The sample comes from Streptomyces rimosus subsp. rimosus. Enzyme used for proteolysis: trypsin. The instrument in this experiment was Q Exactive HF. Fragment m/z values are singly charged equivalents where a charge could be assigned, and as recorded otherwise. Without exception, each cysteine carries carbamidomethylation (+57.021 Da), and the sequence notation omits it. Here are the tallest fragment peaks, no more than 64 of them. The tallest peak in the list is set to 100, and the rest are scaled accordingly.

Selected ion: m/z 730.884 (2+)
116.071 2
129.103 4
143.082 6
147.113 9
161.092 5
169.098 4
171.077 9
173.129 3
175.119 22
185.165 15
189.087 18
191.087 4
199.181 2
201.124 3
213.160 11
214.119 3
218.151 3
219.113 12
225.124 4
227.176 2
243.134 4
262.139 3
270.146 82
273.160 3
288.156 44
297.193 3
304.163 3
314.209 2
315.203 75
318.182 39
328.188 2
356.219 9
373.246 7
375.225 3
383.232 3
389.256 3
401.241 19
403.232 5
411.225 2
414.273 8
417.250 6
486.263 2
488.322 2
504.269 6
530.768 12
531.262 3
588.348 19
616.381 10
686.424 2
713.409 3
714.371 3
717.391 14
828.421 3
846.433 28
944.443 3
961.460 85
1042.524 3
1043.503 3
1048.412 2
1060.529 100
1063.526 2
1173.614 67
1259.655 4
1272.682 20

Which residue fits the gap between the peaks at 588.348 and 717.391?
It works out to 129.043, which fits glutamate (E) (residue mass 129.043).

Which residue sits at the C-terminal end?
Arginine (R).

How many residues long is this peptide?
Number of residues: 13.

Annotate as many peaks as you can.
161.09 a2
171.08 b2-H2O
173.13 internal-TV-CO
175.12 y1
185.17 internal-VI-CO
189.09 b2
201.12 internal-TV
213.16 internal-VI
270.15 b3-H2O
288.16 b3
304.16 y2
314.21 internal-TVI
328.19 internal-IVD
373.25 a4
383.23 b4-H2O
401.24 b4
403.23 y3
530.77 y9++
588.35 y5
717.39 y6
828.42 y7-H2O
846.43 y7
944.44 y8-NH3
961.46 y8
1042.52 y9-H2O
1043.50 y9-NH3
1060.53 y9
1173.61 y10
1272.68 y11

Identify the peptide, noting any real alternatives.
* STVIVDEEGKVER: almost certain

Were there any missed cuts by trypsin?
1 left uncut: after K10.

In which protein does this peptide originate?
thioredoxin-dependent peroxiredoxin (bcp2, A0ABY3Z5G8), residues 123 to 135.

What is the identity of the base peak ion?
m/z 1060.529 is identified as y9, representing the last 9 residues (VDEEGKVER), charge 1+.

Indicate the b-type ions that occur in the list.
b2, b3 and b4.